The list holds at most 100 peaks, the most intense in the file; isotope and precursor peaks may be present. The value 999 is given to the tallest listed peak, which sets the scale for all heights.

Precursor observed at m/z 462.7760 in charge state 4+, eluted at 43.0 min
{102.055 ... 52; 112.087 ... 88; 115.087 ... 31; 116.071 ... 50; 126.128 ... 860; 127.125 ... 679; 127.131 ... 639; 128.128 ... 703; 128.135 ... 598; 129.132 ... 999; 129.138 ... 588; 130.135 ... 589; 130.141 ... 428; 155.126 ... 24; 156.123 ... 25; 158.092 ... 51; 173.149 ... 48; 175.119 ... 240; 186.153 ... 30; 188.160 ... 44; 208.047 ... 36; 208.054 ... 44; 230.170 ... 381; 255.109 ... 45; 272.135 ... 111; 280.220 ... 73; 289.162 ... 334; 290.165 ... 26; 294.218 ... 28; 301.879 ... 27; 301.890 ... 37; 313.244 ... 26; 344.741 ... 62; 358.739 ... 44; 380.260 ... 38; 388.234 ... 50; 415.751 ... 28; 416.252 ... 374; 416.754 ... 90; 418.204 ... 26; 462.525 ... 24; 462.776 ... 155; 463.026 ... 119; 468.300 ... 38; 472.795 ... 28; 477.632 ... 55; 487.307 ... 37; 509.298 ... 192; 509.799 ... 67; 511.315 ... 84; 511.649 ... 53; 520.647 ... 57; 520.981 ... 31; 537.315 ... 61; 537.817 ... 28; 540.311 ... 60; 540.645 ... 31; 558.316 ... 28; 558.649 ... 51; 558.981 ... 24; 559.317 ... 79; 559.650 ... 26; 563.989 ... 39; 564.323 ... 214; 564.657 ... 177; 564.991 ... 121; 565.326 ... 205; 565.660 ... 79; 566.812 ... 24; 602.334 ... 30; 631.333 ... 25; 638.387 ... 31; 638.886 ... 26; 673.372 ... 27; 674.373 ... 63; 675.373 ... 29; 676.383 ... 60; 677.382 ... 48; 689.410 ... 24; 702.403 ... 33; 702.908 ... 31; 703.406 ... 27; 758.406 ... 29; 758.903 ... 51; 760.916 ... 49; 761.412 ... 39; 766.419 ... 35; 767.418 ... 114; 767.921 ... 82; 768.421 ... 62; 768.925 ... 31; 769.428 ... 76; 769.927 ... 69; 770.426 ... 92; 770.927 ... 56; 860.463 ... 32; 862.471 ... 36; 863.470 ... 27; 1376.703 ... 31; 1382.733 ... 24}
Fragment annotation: 102.055 E immonium, 112.087 R-NH3 immonium, 126.128 tag reporter, 127.125 tag reporter, 127.131 tag reporter, 128.128 tag reporter, 128.135 tag reporter, 129.132 tag reporter, 129.138 tag reporter, 130.135 tag reporter, 130.141 tag reporter, 158.092 y_1-NH3, 175.119 y_1, 230.170 intact tag, 272.135 y_2-NH3, 289.162 y_2, 290.165 y_2 isotope, 294.218 b_1(2+), 358.739 b_2(2+), 388.234 y_4(2+), 416.252 b_3(2+), 416.754 b_3(2+) isotope, 418.204 y_3, 462.776 precursor(4+), 463.026 precursor(4+) isotope, 472.795 b_4(2+), 477.632 b_6(3+), 509.298 y_6(2+), 509.799 y_6(2+) isotope, 520.647 b_7(3+), 520.981 b_7(3+) isotope, 537.315 b_5(2+), 537.817 b_5(2+) isotope, 566.812 y_7(2+), 631.333 y_8(2+)
Peptide candidates:
1. (+229.16)-K(+229.16)EDIEK(+229.16)ENR - 99%
Matched intensity: 72%; Bonds covered: 8 of 8; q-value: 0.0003; Source protein: Troponin I, cardiac muscle (Tnni3, P48787); Protein positions: 179-187; Taxon: Mus musculus; Precursor neutral mass: 1847.075 Da; Residues whose order the peaks leave open: none

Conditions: Sample from Mus musculus. Conditions of this sample: material: heart; mixed conditions: sexes and strains or genotypes in one TMT set; fraction: 3. The digestion used trypsin. Setup: Q Exactive HF, HCD.